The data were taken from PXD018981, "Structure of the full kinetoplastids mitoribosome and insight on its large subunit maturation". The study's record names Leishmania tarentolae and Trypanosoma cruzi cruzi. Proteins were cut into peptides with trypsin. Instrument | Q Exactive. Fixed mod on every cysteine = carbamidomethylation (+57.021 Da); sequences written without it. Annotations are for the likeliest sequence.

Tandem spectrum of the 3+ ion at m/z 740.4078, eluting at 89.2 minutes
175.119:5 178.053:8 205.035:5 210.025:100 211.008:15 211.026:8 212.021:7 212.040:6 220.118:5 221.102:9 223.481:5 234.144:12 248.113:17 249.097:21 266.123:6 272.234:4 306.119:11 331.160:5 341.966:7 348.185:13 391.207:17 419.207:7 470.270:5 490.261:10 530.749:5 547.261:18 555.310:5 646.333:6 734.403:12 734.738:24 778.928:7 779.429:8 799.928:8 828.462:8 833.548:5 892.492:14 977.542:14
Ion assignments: y2 +SK 234.14; y3 +N 348.19; y5 +AA 490.26; y16^2+ 778.93; y17^2+ +V 828.46; y18^2+ +Q 892.49; y20^2+ +GI 977.54; b2 +QH 266.12; y3-NH3 331.16; b2-H2O 248.11; b2-NH3 249.10; b3-NH3 306.12; b5-NH3 547.26; b6-NH3 646.33; b16-H2O^2+ 799.93; p-H2O^3+ 734.40; p-H2O^3+ M+1 734.74; y16^2+ M+1 779.43
Matches:
- QHGIQVGPVRAPATGFIAANSK (prob. 90%)
Modified residues: none
Chemical formula: C98H159N31O28
Calculated mass: 2218.1971 Da
Precursor mass error: +2.0 ppm
Intensity explained: 49%
Measured neutral mass: 2218.202 Da
Stretches of unproven order: Q1-H2, G3-I4, G7-I17, S21-K22